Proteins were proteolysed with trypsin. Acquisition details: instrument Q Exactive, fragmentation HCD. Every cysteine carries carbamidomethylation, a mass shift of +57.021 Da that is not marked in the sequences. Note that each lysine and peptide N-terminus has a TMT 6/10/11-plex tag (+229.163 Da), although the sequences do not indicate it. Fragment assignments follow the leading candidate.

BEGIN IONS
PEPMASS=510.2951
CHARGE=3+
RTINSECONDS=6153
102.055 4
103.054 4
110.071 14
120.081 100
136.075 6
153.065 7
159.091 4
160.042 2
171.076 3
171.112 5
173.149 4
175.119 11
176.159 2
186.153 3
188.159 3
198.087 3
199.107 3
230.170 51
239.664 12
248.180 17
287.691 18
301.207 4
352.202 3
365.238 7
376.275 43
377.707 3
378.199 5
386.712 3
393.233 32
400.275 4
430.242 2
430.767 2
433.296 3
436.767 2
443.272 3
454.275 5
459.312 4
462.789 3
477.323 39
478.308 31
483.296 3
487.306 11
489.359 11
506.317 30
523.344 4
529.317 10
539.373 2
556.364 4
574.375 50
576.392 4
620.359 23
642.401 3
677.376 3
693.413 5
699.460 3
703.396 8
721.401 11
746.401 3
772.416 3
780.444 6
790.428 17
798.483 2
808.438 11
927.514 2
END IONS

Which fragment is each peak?
120.081  imm F
136.075  imm Y
171.112  internal PT-CO
199.107  internal PT
230.170  intact tag
287.691  y3^2+
365.238  a1
376.275  y1
393.233  b1
459.312  y2-H2O
477.323  y2
506.317  b2
556.364  y3-H2O
574.375  y3
620.359  b3
693.413  a4
703.396  b4-H2O
721.401  b4
780.444  a5
790.428  b5-H2O
808.438  b5

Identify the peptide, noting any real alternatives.
YINTSFPTK (confident)

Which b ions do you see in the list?
b1, b2, b3, b4 and b5.

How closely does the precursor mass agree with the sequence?
By calculation the m/z is 510.2974, which means an error of -4.4 ppm.

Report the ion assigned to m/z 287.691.
The identity of the m/z 287.691 peak is y3^2+: the last 3 residues (PTK), charge 2+.